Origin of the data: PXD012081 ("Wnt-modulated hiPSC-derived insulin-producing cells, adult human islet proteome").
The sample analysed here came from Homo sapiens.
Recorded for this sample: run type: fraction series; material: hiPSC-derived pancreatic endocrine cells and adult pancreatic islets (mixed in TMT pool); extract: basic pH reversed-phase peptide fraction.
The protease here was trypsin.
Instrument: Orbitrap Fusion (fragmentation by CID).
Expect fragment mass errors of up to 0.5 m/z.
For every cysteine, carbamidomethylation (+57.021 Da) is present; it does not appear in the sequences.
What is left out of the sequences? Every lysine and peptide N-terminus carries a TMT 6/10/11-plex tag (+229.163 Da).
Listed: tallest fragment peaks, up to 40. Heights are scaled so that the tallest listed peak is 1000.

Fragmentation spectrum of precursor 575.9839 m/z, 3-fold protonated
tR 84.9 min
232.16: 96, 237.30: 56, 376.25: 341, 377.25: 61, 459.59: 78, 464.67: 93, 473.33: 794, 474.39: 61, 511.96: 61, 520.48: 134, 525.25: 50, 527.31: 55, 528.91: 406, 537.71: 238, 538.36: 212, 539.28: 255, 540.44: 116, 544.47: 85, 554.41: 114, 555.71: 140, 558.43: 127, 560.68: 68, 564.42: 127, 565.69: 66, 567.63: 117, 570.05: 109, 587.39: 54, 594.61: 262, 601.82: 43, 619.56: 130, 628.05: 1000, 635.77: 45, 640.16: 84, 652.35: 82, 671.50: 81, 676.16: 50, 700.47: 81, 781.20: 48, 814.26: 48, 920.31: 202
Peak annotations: 376.25 y1 +K, 539.28 y2 +Y, 652.35 y3 +I, 601.82 y7^2, 525.25 b3 +TGH, 473.33 b6^2 +SFW, 537.71 b7^2 +E, 594.61 b8^2 +I, 676.16 b9^2 +Y, 528.91 b7-H2O^2, 570.05 prec-H2O^3, 377.25 y1 iso1, 540.44 y2 iso1
Proposed peptides:
  TGHSFWEIYK: firm
Modifications: only the fixed ones; Chemical formula: C77[13C]8H122N16[15N]2O20; Protein match: Serine-protein kinase ATM (ATM, Q13315); Location: 1745-1754; Neutral mass: 1724.930 Da